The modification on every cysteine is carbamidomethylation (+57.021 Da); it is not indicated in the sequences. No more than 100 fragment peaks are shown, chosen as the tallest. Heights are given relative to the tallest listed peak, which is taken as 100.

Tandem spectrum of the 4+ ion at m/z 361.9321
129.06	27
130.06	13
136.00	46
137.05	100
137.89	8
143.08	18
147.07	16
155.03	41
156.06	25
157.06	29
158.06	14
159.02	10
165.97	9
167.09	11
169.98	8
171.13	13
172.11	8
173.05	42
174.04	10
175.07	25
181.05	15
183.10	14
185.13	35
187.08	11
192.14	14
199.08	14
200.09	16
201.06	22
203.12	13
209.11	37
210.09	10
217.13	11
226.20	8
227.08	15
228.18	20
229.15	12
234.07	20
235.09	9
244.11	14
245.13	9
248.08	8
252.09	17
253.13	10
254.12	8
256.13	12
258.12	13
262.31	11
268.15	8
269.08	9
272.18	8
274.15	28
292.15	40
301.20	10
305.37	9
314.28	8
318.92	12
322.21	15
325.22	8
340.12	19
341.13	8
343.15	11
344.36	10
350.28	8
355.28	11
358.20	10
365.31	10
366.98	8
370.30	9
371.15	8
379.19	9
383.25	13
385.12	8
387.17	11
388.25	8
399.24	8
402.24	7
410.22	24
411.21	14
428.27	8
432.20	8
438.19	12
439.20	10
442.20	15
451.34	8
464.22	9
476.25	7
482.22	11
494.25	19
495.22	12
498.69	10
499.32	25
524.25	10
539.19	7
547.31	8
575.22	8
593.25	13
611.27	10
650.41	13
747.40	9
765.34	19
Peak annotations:
137.05: y1-H2O+
155.03: y1+
157.06: a2+
167.09: b2-H2O+
185.13: b2+
274.15: y2-H2O+
292.15: y2+
383.25: y7++
451.34: y8++
494.25: y4+
593.25: y5+
650.41: y6+
765.34: y7+
Top hit: LAEDDK(+8.01)DGVMAHK(+8.01)
Confidence in the match: firm
Lower-ranked matches: none found
Formula: C47[13C]12H97N13[15N]4O22S | Error: -0.4 ppm | Explained intensity: 25% | Bond coverage: 8 of 12 | Order taken from the database: L1-A2, E3-D5, M10-A11

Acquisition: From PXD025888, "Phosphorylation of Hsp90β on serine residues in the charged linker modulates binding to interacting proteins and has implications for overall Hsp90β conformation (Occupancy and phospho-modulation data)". The sample material stems from Homo sapiens. Spectra were acquired on Orbitrap Fusion. Fragment masses are of low resolution, good to about 0.5 m/z.